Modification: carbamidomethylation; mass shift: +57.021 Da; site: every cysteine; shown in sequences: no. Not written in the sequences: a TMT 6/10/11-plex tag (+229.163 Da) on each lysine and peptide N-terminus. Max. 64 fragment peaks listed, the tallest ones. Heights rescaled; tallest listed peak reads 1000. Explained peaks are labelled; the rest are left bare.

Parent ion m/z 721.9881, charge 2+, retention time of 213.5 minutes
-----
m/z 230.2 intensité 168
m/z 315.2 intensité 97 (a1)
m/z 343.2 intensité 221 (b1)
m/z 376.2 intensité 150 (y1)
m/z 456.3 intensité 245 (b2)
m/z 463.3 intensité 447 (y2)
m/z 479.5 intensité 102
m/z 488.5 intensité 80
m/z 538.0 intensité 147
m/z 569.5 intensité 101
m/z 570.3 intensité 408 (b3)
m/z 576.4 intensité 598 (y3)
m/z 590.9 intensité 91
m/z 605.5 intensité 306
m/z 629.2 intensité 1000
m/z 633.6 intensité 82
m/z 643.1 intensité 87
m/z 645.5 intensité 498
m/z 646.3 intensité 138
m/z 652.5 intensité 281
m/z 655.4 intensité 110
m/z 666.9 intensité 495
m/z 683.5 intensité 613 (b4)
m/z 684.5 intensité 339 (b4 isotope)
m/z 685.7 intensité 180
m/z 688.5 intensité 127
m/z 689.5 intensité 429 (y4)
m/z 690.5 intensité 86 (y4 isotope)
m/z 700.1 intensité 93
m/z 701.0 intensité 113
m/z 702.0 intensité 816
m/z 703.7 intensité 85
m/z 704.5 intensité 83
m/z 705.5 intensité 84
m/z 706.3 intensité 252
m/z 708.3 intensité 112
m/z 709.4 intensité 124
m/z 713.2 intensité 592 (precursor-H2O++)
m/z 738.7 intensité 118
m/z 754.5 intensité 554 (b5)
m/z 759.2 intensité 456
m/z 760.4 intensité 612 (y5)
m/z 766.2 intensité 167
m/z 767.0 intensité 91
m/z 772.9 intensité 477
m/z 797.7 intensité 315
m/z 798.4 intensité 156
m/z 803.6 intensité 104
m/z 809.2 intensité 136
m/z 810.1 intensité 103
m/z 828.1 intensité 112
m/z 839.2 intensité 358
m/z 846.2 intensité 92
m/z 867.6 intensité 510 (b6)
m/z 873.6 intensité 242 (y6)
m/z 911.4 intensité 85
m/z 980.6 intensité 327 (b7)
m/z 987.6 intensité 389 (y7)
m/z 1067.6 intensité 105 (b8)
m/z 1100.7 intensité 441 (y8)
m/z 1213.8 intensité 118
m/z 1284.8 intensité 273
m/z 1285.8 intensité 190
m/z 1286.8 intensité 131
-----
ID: LLNLAIISK (prob. 0.99)
Modifications: only the fixed ones; Theoretical neutral mass: 1441.9638 Da; Error: -1.5 ppm; Intensity explained: 45%; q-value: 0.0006; Protein match: Long-chain-fatty-acid--CoA ligase 5 (Acsl5, O88813); Cleavage: one end was not made by the enzyme; Order not shown by the fragments: none

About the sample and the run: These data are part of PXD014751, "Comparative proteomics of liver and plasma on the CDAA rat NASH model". This sample is of Rattus norvegicus origin. Experimental condition: strain: Han Wistar (RjHan:WI); time: 12 weeks on diet; diet: CDAA and CSAA animals mixed in one TMT plex. Proteins were cut into peptides with trypsin. The peptide ions were fragmented by CID; the mass spectrometer was Orbitrap Fusion Lumos. The fragment scans are low resolution (about ±0.5 m/z).